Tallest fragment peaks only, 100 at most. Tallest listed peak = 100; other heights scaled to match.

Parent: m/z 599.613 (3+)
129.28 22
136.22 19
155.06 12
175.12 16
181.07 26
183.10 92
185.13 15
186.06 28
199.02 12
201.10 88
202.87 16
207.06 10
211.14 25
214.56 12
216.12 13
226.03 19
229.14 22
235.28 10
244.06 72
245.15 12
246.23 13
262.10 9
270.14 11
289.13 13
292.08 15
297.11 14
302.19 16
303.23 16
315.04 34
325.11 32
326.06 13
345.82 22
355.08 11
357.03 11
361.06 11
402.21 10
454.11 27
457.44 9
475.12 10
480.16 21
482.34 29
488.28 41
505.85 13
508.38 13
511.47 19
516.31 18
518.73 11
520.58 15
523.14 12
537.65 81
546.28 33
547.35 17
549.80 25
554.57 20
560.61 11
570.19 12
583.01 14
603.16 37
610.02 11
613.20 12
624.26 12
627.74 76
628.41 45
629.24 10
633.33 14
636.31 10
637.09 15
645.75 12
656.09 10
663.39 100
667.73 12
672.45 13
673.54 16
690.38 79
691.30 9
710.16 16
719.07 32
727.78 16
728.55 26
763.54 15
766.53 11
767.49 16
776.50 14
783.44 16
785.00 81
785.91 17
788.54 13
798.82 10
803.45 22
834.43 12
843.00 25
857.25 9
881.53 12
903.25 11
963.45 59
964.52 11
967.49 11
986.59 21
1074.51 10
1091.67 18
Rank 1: EVNEAYQC(+57.02)LSDGQKR, confident, 99%
Modified residues: carbamidomethylation on C8; Molecular formula: C73H117N23O28S; Matched intensity: 38%; Cleavages seen: 12 of 14; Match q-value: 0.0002; Source protein: Chaperone protein DnaJ (dnaJ, A9W6R8); Position in protein: 49-63; Organism: Methylorubrum extorquens; Precursor neutral mass: 1795.817 Da; Residues the ladder does not order: E1-V2, G12-Q13
What each peak is:
mz,ion
175.12,y_1 +R
303.23,y_2 +K
488.28,y_4 +GQ
603.16,y_5 +D
690.38,y_6 +S
803.45,y_7 +L
402.21,y_7^2
963.45,y_8 +C(+57.02)
482.34,y_8^2
546.28,y_9^2 +Q
627.74,y_10^2 +Y
663.39,y_11^2 +A
727.78,y_12^2 +E
785.00,y_13^2 +N
229.14,b_2 +EV
211.14,b_2-H2O
325.11,b_3-H2O
201.10,a_2
315.04,a_3
834.43,b_7 or y_14^2
691.30,y_6 iso1
964.52,y_8 iso1

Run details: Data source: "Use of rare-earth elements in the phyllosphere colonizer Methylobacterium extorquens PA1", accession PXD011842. The sample was obtained from Methylorubrum extorquens PA1. Conditions of this sample: strain: PA1; material: bacterial cells. The enzyme used for digestion was trypsin. Instrument = Orbitrap Fusion; fragmentation = HCD. Fragment masses are of low resolution, good to about 0.5 m/z.